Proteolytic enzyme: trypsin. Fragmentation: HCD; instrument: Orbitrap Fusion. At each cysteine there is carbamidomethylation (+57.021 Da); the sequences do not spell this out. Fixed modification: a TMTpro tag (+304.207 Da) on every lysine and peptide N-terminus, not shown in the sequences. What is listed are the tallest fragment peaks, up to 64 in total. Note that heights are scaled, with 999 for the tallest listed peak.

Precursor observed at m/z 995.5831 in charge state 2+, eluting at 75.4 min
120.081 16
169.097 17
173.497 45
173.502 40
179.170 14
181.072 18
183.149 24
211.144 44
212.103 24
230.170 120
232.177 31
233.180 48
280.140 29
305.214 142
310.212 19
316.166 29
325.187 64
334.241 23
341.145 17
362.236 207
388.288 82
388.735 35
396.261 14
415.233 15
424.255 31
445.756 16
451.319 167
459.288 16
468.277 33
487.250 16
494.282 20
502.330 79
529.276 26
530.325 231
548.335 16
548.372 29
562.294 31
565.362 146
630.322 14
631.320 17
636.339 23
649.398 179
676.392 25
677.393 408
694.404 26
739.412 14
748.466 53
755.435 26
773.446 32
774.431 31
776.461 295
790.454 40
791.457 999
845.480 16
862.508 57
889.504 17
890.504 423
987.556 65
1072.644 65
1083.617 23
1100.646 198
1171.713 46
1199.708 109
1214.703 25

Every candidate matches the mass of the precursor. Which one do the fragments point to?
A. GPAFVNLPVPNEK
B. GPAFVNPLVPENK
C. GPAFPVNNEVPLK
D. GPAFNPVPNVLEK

Answer: B, GPAFVNPLVPENK. How many b and y ions does each candidate match? 12 for A, 14 for B, 6 for C and 6 for D.

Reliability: 99%
Explained peaks: {"y1": 451.319, "y2": 565.362, "y3": 694.404, "y4": 791.457, "y8": 1214.703, "b1": 362.236, "b2": 459.288, "b3": 530.325, "b4": 677.393, "b5": 776.461, "b6": 890.504, "b7": 987.556, "b8": 1100.646, "b9": 1199.708, "y2-NH3": 548.335, "y3-H2O": 676.392, "y4-H2O": 773.446, "y4-NH3": 774.431, "b8-NH3": 1083.617, "a1": 334.241, "a3": 502.330, "a4": 649.398, "a5": 748.466, "a6": 862.508, "a8": 1072.644, "a9": 1171.713, "int. PA": 169.097, "int. PL-CO": 183.149, "int. PL": 211.144, "int. NP": 212.103, "int. PLV": 310.212, "int. PAF": 316.166, "int. NPL": 325.187, "int. PEN": 341.145, "int. PAFV": 415.233, "int. VNPL": 424.255, "int. PAFVN": 529.276, "immonium F": 120.081, "intact tag": 305.214}